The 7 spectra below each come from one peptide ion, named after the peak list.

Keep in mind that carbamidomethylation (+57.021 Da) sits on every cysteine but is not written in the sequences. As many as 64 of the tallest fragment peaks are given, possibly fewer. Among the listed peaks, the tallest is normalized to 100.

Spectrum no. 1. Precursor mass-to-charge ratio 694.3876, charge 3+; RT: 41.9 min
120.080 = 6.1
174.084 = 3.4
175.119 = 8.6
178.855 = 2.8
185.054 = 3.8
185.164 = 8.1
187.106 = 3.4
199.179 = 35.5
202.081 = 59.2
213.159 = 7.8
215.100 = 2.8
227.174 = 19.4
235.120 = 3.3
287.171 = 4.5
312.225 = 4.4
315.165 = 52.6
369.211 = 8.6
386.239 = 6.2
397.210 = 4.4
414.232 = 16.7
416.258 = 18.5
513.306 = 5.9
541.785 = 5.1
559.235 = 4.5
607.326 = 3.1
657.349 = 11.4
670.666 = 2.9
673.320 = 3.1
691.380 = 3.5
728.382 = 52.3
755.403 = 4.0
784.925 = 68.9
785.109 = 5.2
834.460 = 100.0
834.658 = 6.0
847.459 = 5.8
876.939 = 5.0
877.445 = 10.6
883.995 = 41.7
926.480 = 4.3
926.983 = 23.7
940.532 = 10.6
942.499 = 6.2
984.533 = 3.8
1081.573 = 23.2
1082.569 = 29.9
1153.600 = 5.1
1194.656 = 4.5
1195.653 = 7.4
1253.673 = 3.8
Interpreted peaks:
y16(2+) 834.460
y15(2+) 784.925
b2 202.081
b3 315.165
y14(2+) 728.382
y17(2+) 883.995
y10-NH3 13C 1082.569
y10-NH3 1081.573
y4 416.258
b4 414.232
y12(2+) 657.349
y18(2+) 940.532
y1 175.119
internal LV-CO 185.164
internal LV 213.159
a4 386.239
y9 942.499
b5 513.306
a3 287.171
b4-NH3 397.210
internal LVV 312.225
b2-NH3 185.054
a2 174.084
Candidate peptides: {"SNLVVIAATNRPNSIDGALR": "fairly high"}
Mods: none | Matched intensity: 74% | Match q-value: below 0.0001

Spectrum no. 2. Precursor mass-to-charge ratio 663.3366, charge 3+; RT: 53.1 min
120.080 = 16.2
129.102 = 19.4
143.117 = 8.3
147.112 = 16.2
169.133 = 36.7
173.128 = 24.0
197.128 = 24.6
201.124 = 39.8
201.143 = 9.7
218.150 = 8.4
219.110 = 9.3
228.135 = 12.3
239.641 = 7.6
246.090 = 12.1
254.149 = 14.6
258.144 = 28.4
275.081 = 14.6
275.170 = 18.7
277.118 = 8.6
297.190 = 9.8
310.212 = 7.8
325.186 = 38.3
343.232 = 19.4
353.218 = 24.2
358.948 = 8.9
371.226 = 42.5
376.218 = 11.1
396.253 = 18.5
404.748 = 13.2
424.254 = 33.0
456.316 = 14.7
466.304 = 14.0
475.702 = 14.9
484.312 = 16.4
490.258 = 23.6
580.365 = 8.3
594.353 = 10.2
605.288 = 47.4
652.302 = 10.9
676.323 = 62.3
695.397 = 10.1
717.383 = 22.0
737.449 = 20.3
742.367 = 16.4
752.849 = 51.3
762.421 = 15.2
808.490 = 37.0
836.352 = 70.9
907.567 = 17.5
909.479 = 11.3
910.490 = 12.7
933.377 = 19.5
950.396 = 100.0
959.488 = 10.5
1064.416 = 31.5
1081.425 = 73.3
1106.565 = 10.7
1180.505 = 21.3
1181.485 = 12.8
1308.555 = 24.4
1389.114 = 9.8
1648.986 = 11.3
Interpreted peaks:
y9 950.396
y10 1081.425
y8 836.352
y7 676.323
y15(2+) 752.849
y6 605.288
b4 371.226
b2 201.124
internal PVGA 325.186
b9 808.490
internal PV-CO 169.133
internal PVGAV 424.254
y10-NH3 1064.416
y3-NH3 258.144
internal PV 197.128
y13 1308.555
b4-H2O 353.218
a2 173.128
y5 490.258
y11 1180.505
b8 737.449
y9-NH3 933.377
y1-H2O 129.102
a4 343.232
y3 275.170
b10 907.567
b5 484.312
y1 147.112
y9(2+) 475.702
a5 456.316
internal PVG 254.149
internal NC 275.081
b5-H2O 466.304
internal VGA 228.135
internal MN 246.090
y4 376.218
y2 218.150
internal LPV 310.212
Candidate peptides: {"ISLGLPVGAVMNCADNTGAK": "high"}
Mods: only the fixed ones | Matched intensity: 80% | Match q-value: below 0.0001

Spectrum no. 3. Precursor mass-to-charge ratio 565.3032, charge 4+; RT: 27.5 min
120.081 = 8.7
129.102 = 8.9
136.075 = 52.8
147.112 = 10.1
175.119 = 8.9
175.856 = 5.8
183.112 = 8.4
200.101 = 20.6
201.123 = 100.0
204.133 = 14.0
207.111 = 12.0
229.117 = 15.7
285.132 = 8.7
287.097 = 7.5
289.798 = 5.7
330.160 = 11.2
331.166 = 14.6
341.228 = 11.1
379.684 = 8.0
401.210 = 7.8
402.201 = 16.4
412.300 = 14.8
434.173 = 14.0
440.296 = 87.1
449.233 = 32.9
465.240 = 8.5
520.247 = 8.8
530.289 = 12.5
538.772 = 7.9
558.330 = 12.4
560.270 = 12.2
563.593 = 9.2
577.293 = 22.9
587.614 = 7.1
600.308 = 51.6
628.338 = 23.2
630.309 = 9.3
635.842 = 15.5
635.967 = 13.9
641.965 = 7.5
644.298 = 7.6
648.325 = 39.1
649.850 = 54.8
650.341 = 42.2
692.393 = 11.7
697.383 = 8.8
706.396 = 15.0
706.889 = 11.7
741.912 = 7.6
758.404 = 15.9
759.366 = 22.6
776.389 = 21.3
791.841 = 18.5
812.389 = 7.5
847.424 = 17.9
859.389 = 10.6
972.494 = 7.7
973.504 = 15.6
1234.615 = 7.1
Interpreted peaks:
b4 440.296
b12(2+) 649.850
b11(2+) 600.308
y7 648.325
y5 449.233
y6 577.293
y8-NH3 759.366
y8 776.389
internal AQ 200.101
y9 847.424
b13(2+) 706.396
a4 412.300
y2 204.133
y11(2+) 530.289
y6-NH3 560.270
b3 341.228
y1 147.112
y7-H2O 630.309
y1-H2O 129.102
b6 697.383
y8-H2O(2+) 379.684
b14(2+) 741.912
Candidate peptides: {"RAIVPCTTGKDVIAQAQSGTGK": "high"}
Mods: only the fixed ones | Matched intensity: 47% | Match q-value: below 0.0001

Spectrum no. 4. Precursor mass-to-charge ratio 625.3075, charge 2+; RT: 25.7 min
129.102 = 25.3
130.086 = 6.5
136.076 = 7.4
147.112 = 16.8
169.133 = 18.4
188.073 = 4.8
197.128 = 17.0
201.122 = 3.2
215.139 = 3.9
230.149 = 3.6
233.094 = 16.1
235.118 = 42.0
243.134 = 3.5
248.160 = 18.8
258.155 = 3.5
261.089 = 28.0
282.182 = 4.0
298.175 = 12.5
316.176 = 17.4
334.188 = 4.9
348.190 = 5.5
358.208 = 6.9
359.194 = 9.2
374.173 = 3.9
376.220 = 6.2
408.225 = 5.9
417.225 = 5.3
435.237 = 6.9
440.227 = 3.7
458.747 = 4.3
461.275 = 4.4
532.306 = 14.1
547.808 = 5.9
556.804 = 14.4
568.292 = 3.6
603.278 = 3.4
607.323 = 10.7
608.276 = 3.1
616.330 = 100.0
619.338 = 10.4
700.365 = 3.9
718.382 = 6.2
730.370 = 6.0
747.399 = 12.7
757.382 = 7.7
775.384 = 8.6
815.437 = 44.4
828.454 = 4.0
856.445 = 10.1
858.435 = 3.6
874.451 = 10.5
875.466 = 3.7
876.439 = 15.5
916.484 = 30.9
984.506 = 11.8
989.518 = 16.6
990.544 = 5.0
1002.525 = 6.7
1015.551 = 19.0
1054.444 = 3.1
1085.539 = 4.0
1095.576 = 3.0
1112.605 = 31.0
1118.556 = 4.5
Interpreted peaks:
b2 261.089
y1-H2O 129.102
y1 147.112
y9 989.518
a2 233.094
y8 876.439
y5 532.306
y7 747.399
y6 619.338
y1-NH3 130.086
y7-NH3 730.370
y3 348.190
y10 1118.556
y4 461.275
b3 374.173
y8-H2O 858.435
Candidate peptides: {"MEIEQSALNSK": "high"}
Mods: none | Matched intensity: 25% | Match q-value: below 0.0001

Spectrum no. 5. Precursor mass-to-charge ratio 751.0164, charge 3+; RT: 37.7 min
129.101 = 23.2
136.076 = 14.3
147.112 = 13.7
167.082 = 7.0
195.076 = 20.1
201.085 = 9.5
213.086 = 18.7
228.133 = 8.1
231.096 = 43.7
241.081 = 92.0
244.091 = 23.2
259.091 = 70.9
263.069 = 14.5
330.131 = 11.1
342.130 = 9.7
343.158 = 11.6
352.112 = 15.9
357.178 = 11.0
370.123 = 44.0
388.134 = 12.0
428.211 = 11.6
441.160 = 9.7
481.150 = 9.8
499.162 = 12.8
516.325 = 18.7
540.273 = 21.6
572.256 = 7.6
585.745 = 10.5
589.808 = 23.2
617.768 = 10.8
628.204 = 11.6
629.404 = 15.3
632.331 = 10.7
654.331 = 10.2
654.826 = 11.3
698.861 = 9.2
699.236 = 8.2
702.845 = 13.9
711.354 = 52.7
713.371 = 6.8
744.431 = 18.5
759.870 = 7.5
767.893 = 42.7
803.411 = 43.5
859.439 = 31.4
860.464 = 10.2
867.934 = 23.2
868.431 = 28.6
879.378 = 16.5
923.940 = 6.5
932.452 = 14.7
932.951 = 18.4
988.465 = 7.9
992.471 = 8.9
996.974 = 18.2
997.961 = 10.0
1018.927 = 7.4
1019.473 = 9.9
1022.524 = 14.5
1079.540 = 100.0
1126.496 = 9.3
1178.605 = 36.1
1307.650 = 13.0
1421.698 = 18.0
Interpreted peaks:
y10 1079.540
b2-H2O 241.081
b2 259.091
y13(2+) 711.354
b3-H2O 370.123
a2 231.096
y15(2+) 803.411
y14(2+) 767.893
y11 1178.605
y16(2+) 13C 868.431
y11(2+) 589.808
y16(2+) 867.934
internal NE 244.091
y1-H2O 129.101
y10(2+) 540.273
y5 516.325
y7 744.431
y17(2+) 13C 932.951
y18(2+) 996.974
y13 1421.698
y6 629.404
y17(2+) 932.452
y9 1022.524
immonium Y 136.076
y13-NH3(2+) 702.845
y1 147.112
y12 1307.650
b4-H2O 499.162
b3 388.134
b5-H2O 628.204
internal NEV 343.158
internal EALN 428.211
internal EEA 330.131
internal LNE 357.178
y12(2+) 654.331
internal EA 201.085
b6-H2O 699.236
internal LN 228.133
y18-NH3(2+) 988.465
y17-NH3(2+) 923.940
Candidate peptides: {"EEEEEALNEVGYDDLGGVRK": "high"}
Mods: none | Matched intensity: 78% | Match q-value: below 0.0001

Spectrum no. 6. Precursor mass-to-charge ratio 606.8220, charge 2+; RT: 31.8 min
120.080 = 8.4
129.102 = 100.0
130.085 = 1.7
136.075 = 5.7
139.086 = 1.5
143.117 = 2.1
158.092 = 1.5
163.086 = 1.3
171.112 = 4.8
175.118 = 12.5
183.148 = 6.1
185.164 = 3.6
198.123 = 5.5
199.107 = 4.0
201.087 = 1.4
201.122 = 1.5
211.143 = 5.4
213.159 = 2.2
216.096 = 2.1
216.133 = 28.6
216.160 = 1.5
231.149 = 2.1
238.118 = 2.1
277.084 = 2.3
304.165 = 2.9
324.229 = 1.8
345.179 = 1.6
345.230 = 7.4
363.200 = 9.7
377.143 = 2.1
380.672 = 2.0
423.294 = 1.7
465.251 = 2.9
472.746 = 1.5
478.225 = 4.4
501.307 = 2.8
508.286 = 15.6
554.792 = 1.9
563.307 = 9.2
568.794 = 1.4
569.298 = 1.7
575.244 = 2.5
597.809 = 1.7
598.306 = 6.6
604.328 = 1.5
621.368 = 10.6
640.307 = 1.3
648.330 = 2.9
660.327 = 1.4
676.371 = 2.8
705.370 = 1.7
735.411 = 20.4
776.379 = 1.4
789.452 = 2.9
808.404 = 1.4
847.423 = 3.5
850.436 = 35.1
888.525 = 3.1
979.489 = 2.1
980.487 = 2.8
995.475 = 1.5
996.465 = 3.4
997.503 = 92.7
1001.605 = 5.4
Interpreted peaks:
y8 997.503
y7 850.436
b2 216.133
y6 735.411
y4 508.286
y1 175.118
y5 621.368
b3 363.200
y9(2+) 563.307
immonium F 120.080
p-NH3(2+) 598.306
immonium Y 136.075
b2-H2O 198.123
internal GI 171.112
b4 478.225
b2-NH3 199.107
y8-NH3 980.487
b5-NH3 575.244
y8-H2O 979.489
internal GI-CO 143.117
internal FDN 377.143
y9-NH3(2+) 554.792
p-H2O(2+) 597.809
y1-NH3 158.092
Candidate peptides: {"SKFDNLYGIR": "high"}
Mods: none | Matched intensity: 60% | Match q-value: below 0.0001

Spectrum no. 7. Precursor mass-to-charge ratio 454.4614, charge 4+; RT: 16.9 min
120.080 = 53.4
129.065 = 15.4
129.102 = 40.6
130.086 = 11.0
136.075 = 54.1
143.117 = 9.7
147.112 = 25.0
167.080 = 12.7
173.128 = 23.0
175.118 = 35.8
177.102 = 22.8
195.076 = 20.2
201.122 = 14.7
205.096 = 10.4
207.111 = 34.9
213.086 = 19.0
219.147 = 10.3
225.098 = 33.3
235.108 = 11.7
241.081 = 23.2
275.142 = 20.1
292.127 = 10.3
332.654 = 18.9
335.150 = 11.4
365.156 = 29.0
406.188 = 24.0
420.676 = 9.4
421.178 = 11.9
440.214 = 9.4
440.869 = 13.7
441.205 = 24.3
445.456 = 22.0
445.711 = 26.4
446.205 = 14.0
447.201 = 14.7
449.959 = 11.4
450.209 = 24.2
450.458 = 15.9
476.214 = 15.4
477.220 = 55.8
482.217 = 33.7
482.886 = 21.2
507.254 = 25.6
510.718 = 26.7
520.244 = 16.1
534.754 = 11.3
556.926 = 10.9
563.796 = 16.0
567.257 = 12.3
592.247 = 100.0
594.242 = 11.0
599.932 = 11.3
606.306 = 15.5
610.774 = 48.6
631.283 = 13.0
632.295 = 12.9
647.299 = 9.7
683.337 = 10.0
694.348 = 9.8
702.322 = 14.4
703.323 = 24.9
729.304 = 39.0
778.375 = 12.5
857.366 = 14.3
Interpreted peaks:
y5 592.247
y4 477.220
immonium Y 136.075
y10(2+) 610.774
y6 729.304
y1 175.118
y12(3+) 482.217
internal SH 225.098
y6(2+) 365.156
y8(2+) 510.718
p-NH3(4+) 450.209
y3 406.188
b2-NH3 241.081
internal LS-CO 173.128
b6-H2O(2+) 332.654
p-NH3(4+) 13C 450.458
internal LS 201.122
y7 857.366
b7-NH3 778.375
y9(2+) 567.257
p-H2O(4+) 449.959
y2 335.150
b9-H2O(2+) 534.754
internal YQ 292.127
b4-H2O 440.214
y7-NH3(2+) 420.676
Candidate peptides: {"QELSHSLYQHDAACR": "high"}
Mods: only the fixed ones | Matched intensity: 51% | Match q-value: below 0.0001

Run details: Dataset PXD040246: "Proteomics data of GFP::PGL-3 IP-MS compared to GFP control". The sample material stems from Caenorhabditis elegans. Recorded for this sample: material: embryos; treatment: heat stress (26 °C); extract: GFP-Trap immunoprecipitation. Enzyme: trypsin. MS2 spectra: HCD, acquired on Orbitrap Exploris 480.